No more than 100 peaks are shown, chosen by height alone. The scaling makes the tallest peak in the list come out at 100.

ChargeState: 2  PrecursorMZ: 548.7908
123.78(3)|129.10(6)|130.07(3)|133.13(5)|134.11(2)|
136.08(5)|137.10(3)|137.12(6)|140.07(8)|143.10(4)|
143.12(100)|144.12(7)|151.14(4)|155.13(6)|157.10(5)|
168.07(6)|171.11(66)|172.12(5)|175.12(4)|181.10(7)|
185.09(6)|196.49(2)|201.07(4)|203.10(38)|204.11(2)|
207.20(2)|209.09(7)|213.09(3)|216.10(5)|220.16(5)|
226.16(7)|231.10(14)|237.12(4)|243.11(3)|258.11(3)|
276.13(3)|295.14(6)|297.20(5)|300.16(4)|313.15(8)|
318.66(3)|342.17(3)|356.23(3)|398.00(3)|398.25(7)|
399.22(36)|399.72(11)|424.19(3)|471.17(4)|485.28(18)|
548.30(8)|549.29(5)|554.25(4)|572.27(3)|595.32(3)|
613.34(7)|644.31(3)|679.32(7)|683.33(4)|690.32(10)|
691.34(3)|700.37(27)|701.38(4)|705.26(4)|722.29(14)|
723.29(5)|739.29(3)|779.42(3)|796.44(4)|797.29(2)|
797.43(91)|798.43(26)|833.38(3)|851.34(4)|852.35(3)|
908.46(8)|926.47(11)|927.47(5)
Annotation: 137.12: y(1)-H2O, 143.12: a(2), 144.12: a(2) isotope, 155.13: y(1), 157.10: internal PS-CO, 171.11: b(2), 172.12: b(2) isotope, 185.09: internal PS, 216.10: internal SQ, 226.16: y(2), 295.14: internal PSQ-H2O, 297.20: y(3), 300.16: b(3), 313.15: internal PSQ, 342.17: y(7)-NH3^2, 398.25: y(4), 399.22: y(8)^2, 399.72: y(8)^2 isotope, 485.28: y(5), 572.27: internal PSQSTA, 595.32: y(6)-H2O, 613.34: y(6), 700.37: y(7), 701.38: y(7) isotope, 779.42: y(8)-H2O, 797.43: y(8), 798.43: y(8) isotope, 908.46: y(9)-H2O, 926.47: y(9), 927.47: y(9) isotope
Candidate peptides:
* GLEPSQSTAAK[+8.0142] - firm, 99%
Theoretical neutral mass: 1095.5652 Da; Error: +1.7 ppm; Cleavages seen: 9 of 10; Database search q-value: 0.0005; Organism: Homo sapiens; Residues whose order the peaks leave open: G1-L2

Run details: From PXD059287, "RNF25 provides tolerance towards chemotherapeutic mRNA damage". The biological source of the sample is Homo sapiens. Sample details: strain: HAP1; material: cells; dose: 5 µM; time: 4 hours; extract: diGly (ubiquitin remnant) peptide enrichment. The proteins were cleaved with trypsin. For these measurements the instrument was Q Exactive Plus and fragmentation was done by HCD.